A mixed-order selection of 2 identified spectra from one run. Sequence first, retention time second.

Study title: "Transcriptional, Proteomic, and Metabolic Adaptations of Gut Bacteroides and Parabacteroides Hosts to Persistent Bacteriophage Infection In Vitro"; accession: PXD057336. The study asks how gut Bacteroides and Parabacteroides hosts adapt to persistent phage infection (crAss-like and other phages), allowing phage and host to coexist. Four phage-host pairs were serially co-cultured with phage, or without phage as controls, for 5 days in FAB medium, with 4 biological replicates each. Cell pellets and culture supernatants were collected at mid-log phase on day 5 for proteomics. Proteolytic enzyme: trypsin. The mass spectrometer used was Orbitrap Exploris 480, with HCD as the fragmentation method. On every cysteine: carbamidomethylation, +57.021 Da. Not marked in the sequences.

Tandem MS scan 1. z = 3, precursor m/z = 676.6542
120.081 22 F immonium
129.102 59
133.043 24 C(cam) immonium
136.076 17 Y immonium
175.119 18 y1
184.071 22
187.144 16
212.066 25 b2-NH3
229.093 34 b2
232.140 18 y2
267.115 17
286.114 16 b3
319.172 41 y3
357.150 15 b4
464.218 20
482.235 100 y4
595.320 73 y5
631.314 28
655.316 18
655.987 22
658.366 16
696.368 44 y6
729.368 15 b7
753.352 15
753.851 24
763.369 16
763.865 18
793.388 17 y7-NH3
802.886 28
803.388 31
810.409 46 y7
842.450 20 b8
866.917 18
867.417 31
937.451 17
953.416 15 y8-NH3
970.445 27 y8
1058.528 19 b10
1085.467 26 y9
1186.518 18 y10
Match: NNGAKPFLTDCNTLYSGR
Posterior probability: 90%
RT: 57.8 min

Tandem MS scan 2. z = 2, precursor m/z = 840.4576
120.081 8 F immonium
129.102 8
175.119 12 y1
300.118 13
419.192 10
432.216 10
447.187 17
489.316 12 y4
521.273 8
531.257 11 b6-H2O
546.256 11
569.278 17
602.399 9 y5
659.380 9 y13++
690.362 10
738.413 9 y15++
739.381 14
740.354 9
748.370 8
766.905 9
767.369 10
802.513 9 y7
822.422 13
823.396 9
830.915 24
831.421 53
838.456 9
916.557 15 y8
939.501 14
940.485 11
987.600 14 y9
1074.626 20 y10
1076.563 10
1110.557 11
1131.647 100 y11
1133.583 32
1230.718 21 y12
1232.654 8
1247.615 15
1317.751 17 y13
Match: FGGTSVGSANSILSVKR
Posterior probability: 99%
RT: 58.4 min